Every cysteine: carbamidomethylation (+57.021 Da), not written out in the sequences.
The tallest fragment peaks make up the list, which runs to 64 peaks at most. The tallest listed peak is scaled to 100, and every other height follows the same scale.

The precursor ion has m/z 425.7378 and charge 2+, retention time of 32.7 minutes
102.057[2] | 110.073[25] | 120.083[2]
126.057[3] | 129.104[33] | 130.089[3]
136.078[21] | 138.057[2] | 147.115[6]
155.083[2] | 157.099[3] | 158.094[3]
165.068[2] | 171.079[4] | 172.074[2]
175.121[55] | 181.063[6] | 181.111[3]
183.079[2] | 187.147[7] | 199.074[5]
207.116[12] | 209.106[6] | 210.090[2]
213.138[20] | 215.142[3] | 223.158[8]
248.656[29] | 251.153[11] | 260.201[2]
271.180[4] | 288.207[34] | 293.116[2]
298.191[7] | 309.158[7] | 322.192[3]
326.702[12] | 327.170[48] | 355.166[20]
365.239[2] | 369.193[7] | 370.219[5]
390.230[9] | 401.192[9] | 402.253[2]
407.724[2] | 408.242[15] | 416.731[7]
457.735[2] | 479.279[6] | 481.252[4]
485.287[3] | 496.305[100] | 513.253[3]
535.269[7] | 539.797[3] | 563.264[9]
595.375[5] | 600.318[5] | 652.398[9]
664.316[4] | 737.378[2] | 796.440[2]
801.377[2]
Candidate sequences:
1. TTGRM[Oxidation]IR, moderate
Peaks accounted for: 175.121 is y1 | 288.207 is y2 | 563.264 is b5 | 416.731 is parent-H2O++ | 535.269 is a5 | 271.180 is y2-NH3 | 158.094 is y1-NH3

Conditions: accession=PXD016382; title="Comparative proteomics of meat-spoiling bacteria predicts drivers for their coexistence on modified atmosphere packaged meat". Conditions of this sample: material: bacterial cells; medium: meat simulation medium; time: exponential growth phase. The peptides come from proteins digested with trypsin. These are HCD spectra acquired on Q Exactive HF-X.